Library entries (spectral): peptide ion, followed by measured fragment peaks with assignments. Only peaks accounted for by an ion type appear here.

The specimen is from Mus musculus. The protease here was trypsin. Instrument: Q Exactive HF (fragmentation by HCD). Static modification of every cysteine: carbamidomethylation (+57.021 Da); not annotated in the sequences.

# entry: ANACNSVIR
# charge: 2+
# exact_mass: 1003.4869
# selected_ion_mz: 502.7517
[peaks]
86.097(7%) <imm(L/I)>
87.056(4%) <imm(N)>
133.043(8%) <imm(C(cam))>
158.093(22%) <a(2)+>
169.061(33%) <b(2)-NH3+>
175.119(38%) <y(1)+>
186.087(100%) <b(2)+>
204.080(5%) <int AC-CO>
229.128(2%) <a(3)+>
232.075(9%) <int AC>
240.097(11%) <b(3)-NH3+>
257.124(60%) <b(3)+>
271.176(5%) <y(2)-NH3+>
275.079(4%) <int CN>
288.203(23%) <y(2)+>
346.118(5%) <int NAC>
366.180(6%) <y(6)-NH3++>
374.691(5%) <y(6)++>
387.273(16%) <y(3)+>
401.698(3%) <y(7)-NH3++>
474.304(38%) <y(4)+>
571.318(11%) <y(5)-NH3+>
588.347(82%) <y(5)+>
731.353(4%) <y(6)-NH3+>
748.378(48%) <y(6)+>
819.415(50%) <y(7)+>
END
Match probability: 99%

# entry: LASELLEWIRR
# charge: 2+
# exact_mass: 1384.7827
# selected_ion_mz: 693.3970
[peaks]
102.055(13%) <imm(E)>
112.087(12%) <imm(R-NH3)>
141.066(6%) <int AS-H2O>
157.133(29%) <a(2)+>
158.092(7%) <y(1)-NH3+>
159.076(7%) <int AS>
159.092(8%) <imm(W)>
175.119(100%) <y(1)+>
185.128(34%) <b(2)+>
215.139(8%) <int EL-CO>
217.082(13%) <int SE>
243.134(6%) <int EL>
254.150(8%) <b(3)-H2O+>
272.160(11%) <b(3)+>
312.156(6%) <int SEL-H2O>
314.194(8%) <y(2)-NH3+>
330.166(12%) <int SEL>
383.193(11%) <b(4)-H2O+>
401.203(17%) <b(4)+>
427.277(7%) <y(3)-NH3+>
486.291(6%) <a(5)+>
493.301(29%) <y(7)++>
496.279(7%) <b(5)-H2O+>
514.287(12%) <b(5)+>
601.339(20%) <y(9)++>
613.358(17%) <y(4)-NH3+>
630.385(21%) <y(4)+>
636.858(15%) <y(10)++>
684.394(20%) <p-H2O++>
684.891(20%) <p-NH3++>
742.399(30%) <y(5)-NH3+>
759.427(12%) <y(5)+>
855.484(29%) <y(6)-NH3+>
872.508(11%) <y(6)+>
968.569(14%) <y(7)-NH3+>
1097.610(6%) <y(8)-NH3+>
1183.678(7%) <a(10)+>
1184.652(24%) <y(9)-NH3+>
1201.657(5%) <y(9)+>
1211.677(26%) <b(10)+>
1255.673(8%) <y(10)-NH3+>
END
Match probability: 99%